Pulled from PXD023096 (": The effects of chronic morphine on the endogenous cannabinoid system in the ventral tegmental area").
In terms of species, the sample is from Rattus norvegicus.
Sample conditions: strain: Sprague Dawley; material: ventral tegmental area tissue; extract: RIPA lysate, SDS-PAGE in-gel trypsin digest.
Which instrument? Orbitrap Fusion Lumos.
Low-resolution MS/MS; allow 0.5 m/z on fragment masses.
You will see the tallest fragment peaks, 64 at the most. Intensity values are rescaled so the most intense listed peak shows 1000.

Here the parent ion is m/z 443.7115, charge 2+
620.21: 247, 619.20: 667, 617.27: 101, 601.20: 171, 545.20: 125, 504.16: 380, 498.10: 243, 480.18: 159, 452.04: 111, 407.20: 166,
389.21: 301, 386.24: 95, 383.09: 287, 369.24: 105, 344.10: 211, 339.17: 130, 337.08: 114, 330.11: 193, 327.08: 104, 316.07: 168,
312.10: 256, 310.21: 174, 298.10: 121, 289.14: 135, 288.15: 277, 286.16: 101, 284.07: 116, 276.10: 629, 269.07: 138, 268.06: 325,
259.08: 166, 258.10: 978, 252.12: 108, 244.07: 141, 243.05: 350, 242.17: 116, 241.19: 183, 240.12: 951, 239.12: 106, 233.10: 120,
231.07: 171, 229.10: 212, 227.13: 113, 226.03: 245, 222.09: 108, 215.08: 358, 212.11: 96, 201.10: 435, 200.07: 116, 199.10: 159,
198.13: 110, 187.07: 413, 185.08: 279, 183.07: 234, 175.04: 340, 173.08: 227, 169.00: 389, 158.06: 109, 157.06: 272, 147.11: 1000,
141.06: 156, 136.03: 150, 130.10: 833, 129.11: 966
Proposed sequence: (-nh3)-QGVDDIEK
ID confidence: confident, 99%
Molecular formula: C37H59N9O16 | Mass error: +0.5 ppm | Matched intensity: 40% | Source protein: Microtubule-associated protein 1B (Map1b, P15205) | Position in protein: 911-918 | Organism: Rattus norvegicus
Fragment matches:
147.11: y1
129.11: y1-H2O
240.12: a3
619.20: y5
276.10: y2
169.00: b2
504.16: y4
268.06: b3
389.21: y3
383.09: b4
620.21: y5 13C
498.10: b5
310.21: y5^2
601.20: y5-H2O
141.06: a2